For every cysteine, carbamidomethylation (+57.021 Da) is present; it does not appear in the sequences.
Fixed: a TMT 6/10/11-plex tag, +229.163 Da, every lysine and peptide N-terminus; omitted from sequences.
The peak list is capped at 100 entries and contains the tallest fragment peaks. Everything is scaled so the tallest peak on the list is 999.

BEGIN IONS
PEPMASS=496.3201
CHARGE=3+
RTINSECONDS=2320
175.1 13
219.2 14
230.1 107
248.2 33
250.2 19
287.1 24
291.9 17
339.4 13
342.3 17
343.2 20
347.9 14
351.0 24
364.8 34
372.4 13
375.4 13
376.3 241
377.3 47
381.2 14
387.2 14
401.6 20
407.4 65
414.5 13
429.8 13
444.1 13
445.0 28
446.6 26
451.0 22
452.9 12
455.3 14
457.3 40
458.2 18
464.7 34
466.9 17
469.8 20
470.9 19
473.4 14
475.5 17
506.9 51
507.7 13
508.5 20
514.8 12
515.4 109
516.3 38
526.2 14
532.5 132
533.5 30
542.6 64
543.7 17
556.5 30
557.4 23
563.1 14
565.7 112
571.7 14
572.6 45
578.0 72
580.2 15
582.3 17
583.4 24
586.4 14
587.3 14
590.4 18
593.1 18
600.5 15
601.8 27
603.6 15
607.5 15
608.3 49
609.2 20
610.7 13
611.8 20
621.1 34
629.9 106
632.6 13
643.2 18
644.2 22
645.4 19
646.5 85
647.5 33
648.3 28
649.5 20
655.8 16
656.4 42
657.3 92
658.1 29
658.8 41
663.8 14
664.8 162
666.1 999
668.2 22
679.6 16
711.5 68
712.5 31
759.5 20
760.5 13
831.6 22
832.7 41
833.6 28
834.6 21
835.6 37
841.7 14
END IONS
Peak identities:
m/z 364.8: b4 2+
m/z 376.3: y1
m/z 377.3: y1 13C
m/z 506.9: b7 2+
m/z 515.4: y3-NH3
m/z 516.3: y3-NH3 13C
m/z 532.5: y3
m/z 533.5: y3 13C
m/z 556.5: b8 2+
m/z 646.5: y4
m/z 647.5: y4 13C
m/z 759.5: y5
m/z 760.5: y5 13C
Best candidate: LRTQLNGVK
Confidence: 0.99
Alternatives: -
Modified residues: only the fixed ones
Formula: C60[13C]8H121N17[15N]2O17
Bond coverage: 5 of 8
Protein: 30S ribosomal protein S2, chloroplastic (PCAL00307_LOCUS2043, A0A7S4E367)
Protein positions: 148-156
Taxon: Pelagomonas calceolata
Observed mass: 1485.938 Da
Residues whose order the peaks leave open: L1-Q4

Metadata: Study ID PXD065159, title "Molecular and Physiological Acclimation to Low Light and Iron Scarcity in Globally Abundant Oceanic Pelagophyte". Sample source (organism): Pelagomonas calceolata. Sample details: strain: CCMP1756; material: cells; medium: Aquil synthetic seawater; mixed conditions: iron replete, deplete and resupply at high and low light, day and night, plus pooled reference; fraction: 9. The proteins had been digested by trypsin. For these measurements the instrument was LTQ Orbitrap Velos and fragmentation was done by CID. Fragment m/z values are accurate only to about 0.5.